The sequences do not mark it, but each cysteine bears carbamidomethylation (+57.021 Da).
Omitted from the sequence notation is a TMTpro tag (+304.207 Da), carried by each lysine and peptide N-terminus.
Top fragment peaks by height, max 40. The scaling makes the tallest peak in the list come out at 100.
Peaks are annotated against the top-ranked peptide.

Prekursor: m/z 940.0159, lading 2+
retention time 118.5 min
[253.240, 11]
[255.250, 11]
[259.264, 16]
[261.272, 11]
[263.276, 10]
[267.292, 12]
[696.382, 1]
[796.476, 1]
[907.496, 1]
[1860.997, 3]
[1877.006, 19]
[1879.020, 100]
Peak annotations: 696.382 (b3+ +DLY), 1879.020 (prec+)
Ranking:
- DLYVNIQPLQESR [0.60]
Precursor neutral mass: 1878.017 Da

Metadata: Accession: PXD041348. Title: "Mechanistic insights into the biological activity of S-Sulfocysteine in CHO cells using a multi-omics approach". Derived from Cricetulus griseus. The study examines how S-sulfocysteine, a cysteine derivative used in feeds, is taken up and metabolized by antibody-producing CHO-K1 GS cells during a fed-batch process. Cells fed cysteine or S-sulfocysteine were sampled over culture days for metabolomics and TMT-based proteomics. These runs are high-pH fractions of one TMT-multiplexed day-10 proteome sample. Recorded for this sample: run type: fraction series; strain: CHO-K1 GS; material: cells; extract: tryptic peptides, high pH reversed-phase fraction; fraction: fraction 3. Digestion enzyme: trypsin. Instrument | timsTOF Pro.